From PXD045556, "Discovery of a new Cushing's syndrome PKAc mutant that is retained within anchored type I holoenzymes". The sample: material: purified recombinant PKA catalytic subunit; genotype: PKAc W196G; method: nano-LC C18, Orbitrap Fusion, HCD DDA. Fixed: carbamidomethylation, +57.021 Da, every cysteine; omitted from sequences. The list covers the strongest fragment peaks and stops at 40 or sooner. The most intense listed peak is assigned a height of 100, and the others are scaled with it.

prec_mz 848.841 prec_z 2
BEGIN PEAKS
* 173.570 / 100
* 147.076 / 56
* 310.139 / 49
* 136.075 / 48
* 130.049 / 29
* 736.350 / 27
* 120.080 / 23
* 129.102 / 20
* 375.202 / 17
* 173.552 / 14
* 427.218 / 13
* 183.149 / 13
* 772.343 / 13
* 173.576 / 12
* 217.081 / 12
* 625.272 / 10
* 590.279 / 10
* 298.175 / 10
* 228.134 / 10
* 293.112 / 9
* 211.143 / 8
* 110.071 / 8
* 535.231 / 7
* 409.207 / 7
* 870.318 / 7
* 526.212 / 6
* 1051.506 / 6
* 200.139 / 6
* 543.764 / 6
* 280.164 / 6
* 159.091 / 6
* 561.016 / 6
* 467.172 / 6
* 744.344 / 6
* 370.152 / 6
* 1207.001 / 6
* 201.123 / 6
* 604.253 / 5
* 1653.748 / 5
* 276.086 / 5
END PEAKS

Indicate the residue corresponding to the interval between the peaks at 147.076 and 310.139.
Delta = 163.063; match: tyrosine (Y) (residue mass 163.063).

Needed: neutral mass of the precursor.
Result 1695.667 Da; calc: (m/z − 1.00728) × 2.

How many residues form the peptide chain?
A total of 13 residues.

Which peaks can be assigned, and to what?
mz,ion
147.076,y1
310.139,y2
526.212,y4
736.350,y6
228.134,b2
375.202,b3
535.231,b4
130.049,y1-NH3
293.112,y2-NH3
604.253,b5-H3PO4
200.139,a2
183.149,internal PI-CO
201.123,internal IS
211.143,internal PI
217.081,internal SE
280.164,internal PIS-H2O
298.175,internal PIS
427.218,internal PISE
590.279,internal PISEY
120.080,imm F
136.075,imm Y

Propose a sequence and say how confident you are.
NLFCS(+79.97)CVPISEYQ (prob. 99%)

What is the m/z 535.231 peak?
The ion at m/z 535.231 is b4, corresponding to the first 4 residues (NLFC), charge 1+.

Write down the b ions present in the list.
b2, b3 and b4.